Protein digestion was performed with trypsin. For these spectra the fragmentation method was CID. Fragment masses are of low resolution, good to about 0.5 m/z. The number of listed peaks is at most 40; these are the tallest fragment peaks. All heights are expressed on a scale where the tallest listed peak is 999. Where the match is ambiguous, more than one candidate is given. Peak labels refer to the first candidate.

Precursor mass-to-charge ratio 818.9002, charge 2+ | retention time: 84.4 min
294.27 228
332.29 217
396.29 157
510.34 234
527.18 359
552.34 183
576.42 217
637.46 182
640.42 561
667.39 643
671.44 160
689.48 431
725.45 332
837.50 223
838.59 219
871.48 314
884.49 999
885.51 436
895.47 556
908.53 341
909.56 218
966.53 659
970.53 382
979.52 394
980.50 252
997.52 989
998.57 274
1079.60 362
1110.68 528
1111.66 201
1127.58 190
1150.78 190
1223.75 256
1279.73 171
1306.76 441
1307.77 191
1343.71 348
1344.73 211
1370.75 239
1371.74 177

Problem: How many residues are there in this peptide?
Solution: The peptide is 14 residues long.

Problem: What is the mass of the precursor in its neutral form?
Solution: 1635.786 Da, which is the difference m/z − 1.00728 multiplied by 2.

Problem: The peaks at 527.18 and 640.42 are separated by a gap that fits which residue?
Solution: The interval measures 113.24 and matches leucine or isoleucine (L/I), residue mass 113.08.

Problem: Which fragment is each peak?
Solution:
294.27: y2 +FK
510.34: y4 +TD
884.49: y8
997.52: y9 +I
1110.68: y10 +I
1223.75: y11 +I
1370.75: y12 +M(ox)
527.18: b4
640.42: b5 +I
1127.58: b10
1343.71: b12 +TD
396.29: b3-H2O
725.45: a6
885.51: y8 isotope
998.57: y9 isotope
1111.66: y10 isotope
1344.73: b12 isotope
1371.74: y12 isotope

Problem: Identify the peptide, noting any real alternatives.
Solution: HEM(ox)IIIGTTDTDFK (prob. 0.99)

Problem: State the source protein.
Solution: Glycerol-3-phosphate dehydrogenase (B9G79_17285, A0A1Z3NCN3, Bdellovibrio bacteriovorus), residues 288 to 301; it is shared, with other genes numbering 2.

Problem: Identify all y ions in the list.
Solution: y2, y4, y8, y9, y10, y11 and y12.

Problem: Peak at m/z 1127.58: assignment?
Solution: The peak at m/z 1127.58 is b10: the first 10 residues (HEMIIIGTTD), charge 1+.